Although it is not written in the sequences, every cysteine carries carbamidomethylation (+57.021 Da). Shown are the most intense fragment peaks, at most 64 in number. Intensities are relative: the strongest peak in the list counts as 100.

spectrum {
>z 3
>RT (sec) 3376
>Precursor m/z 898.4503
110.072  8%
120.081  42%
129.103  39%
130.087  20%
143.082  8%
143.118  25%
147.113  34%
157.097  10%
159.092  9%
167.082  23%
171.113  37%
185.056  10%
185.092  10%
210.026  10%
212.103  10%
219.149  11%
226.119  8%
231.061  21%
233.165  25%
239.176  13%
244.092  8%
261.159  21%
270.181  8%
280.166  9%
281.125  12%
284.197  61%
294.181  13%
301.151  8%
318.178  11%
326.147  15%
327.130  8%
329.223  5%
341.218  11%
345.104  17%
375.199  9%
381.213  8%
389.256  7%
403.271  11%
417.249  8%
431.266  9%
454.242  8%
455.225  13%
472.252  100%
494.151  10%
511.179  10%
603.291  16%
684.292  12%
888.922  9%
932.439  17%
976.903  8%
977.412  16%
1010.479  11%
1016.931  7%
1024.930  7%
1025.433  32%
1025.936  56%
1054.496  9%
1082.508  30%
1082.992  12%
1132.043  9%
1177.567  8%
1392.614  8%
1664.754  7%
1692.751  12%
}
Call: GILFVGSGVSGGEEGARYGPSLMPGGNK (confidence 90%)
Molecular formula: C117H185N33O38S | Calculated monoisotopic mass: 2692.3279 Da | Precursor mass error: +0.4 ppm | Intensity explained: 58% | Bonds covered: 13 of 27 | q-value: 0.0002 | Source protein: 6-phosphogluconate dehydrogenase, decarboxylating (Pgd, Q9DCD0) | Precursor neutral mass: 2692.329 Da
Peaks accounted for:
- y(1), 147.113
- y(2), 261.159
- y(3), 318.178
- y(4), 375.199
- y(5), 472.252
- y(6), 603.291
- y(18)^2, 888.922
- y(19)^2, 932.439
- y(21)^2, 1010.479
- y(23)^2, 1082.508
- y(24)^2, 1132.043
- b(2), 171.113
- b(3), 284.197
- b(4), 431.266
- y(1)-18, 129.103
- y(1)-17, 130.087
- y(3)-17, 301.151
- y(5)-17, 455.225
- a(2), 143.118
- a(4), 403.271
- internal-VG, 157.097
- internal-PS-18, 167.082
- internal-PS, 185.092
- internal-PGG, 212.103
- internal-GGE, 244.092
- internal-PGGN, 326.147
- internal-LFVG, 417.249
- immonium F, 120.081

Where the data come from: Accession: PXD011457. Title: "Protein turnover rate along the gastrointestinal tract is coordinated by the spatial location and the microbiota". Sample species: Mus musculus. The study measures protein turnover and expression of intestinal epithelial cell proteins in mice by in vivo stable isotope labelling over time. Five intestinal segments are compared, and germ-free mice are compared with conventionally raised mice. Conditions of this sample: treatment: germ-free. Digestion of the proteins employed trypsin. Fragmentation mode: HCD.